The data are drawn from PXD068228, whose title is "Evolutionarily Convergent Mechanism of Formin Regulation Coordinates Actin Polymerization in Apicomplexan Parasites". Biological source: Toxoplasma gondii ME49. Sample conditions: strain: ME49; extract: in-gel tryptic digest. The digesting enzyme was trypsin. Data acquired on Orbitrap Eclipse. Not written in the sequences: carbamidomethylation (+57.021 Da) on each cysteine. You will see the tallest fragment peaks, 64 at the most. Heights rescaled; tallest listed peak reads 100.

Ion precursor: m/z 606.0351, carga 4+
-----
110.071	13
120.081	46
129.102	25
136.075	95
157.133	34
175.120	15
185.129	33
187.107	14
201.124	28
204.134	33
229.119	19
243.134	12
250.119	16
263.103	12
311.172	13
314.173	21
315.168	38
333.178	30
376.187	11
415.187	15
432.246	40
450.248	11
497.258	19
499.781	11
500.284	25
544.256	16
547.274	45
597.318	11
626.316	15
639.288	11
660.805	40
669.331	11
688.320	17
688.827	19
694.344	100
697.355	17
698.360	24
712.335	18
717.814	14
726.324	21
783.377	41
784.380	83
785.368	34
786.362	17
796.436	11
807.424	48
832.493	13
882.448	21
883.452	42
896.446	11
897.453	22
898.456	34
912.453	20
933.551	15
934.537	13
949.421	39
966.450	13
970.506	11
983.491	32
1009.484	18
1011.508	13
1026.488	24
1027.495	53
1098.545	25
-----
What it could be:
  VSGHYQNYKENMYLFDVEGK (very strong)
Modifications: none
Chemical formula: C109H157N27O34S
Theoretical neutral mass: 2420.1107 Da
Explained intensity: 42%
Bond coverage: 12 of 19
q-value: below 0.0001
Protein's organism: Toxoplasma gondii
Fragment ions:
ion	m/z
y6	694.344
immonium Y	136.075
y7	807.424
immonium F	120.081
y5	547.274
y4	432.246
b11++	660.805
b8	949.421
y3-H2O	315.168
y2	204.134
y3	333.178
y1-H2O	129.102
b12++	726.324
b7	786.362
b5	544.256
b12-NH3++	717.814
b2	187.107
immonium H	110.071
y8	970.506
internal LFD	376.187